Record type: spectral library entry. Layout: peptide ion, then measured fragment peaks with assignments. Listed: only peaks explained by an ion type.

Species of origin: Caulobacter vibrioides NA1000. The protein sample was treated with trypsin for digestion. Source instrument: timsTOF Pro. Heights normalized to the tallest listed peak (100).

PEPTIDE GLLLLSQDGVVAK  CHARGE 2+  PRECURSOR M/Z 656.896
216.097	1	int SQ
218.149	3	y2
227.175	5	int LL
244.094	1	int QD
284.196	45	b3
317.218	6	y3
340.256	2	int LLL
369.285	11	a4
371.189	2	int DGVV
388.147	2	int SQDG
397.280	31	b4
416.283	3	y4
473.308	12	y5
482.371	6	a5
506.793	2	y10-NH3^2
510.364	10	b5
588.333	12	y6
716.391	17	y7
785.410	4	y8-H2O
803.424	100	y8
898.494	3	y9-H2O
916.510	67	y9
996.571	3	b10
1029.596	33	y10
1142.682	7	y11
Match confidence: 0.99

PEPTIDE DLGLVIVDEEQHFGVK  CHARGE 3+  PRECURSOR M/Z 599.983
201.121	17	a2
229.117	18	b2
286.141	67	b3
395.169	8	int EQH
399.219	13	b4
450.270	17	y4
478.736	10	y8-NH3^2
587.331	21	y5
691.848	12	y12-NH3^2
698.370	8	y6-NH3
844.445	16	y7
1088.500	62	y9
1187.566	100	y10
1300.653	80	y11
1399.723	40	y12
1569.826	61	y14
Match confidence: 0.99